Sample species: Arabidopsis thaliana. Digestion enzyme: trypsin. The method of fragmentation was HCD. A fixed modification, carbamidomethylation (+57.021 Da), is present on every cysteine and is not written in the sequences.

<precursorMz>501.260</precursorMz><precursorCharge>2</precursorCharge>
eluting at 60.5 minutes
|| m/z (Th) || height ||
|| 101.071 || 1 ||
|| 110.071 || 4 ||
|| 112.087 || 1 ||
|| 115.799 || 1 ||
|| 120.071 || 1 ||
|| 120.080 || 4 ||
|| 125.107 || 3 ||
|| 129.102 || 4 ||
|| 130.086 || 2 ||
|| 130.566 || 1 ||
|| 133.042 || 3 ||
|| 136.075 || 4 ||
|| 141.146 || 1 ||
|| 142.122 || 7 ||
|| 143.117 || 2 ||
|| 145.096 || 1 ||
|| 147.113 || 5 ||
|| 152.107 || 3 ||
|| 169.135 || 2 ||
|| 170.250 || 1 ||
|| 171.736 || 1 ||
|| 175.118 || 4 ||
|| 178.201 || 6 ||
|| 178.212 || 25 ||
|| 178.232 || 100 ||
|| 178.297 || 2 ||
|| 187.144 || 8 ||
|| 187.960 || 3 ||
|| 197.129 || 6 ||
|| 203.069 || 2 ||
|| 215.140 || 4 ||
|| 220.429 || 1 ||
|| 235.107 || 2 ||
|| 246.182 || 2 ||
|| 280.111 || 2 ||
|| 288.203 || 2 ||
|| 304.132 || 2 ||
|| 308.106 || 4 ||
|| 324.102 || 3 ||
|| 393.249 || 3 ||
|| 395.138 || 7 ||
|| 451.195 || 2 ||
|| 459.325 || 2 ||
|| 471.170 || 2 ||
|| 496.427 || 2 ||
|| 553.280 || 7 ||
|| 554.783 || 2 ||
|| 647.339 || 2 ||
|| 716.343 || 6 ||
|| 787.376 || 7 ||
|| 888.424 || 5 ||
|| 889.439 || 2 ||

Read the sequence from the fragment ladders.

Converting the precursor at m/z 501.260 (2+) to neutral mass gives 1000.505 Da.

y series, C-terminal end first, starting from the mass of water plus a proton (19.018):
y1 147.113: +128.095 = K
y2 246.182: +99.069 = V
y3 393.249: +147.067 = F
y4 553.280: +160.031 = C(+57.02)
y5 716.343: +163.063 = Y
y6 787.376: +71.033 = A
y7 888.424: +101.048 = T
Interval from the last y ion to the full peptide (MH+): 113.09 = L/I

LTAYCFVK matches; calculated mass 1000.505 Da. Telling L from I takes more than these masses.

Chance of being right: 99%
Peaks accounted for: [(120.080, "F immonium"), (129.102, "y1-18"), (130.086, "y1-17"), (133.042, "C(cam) immonium"), (136.075, "Y immonium"), (147.113, "y1"), (187.144, "a2"), (197.129, "b2-18"), (215.140, "b2"), (246.182, "y2"), (393.249, "y3"), (395.138, "AYC internal"), (471.170, "YCF internal"), (553.280, "y4"), (716.343, "y5"), (787.376, "y6"), (888.424, "y7")]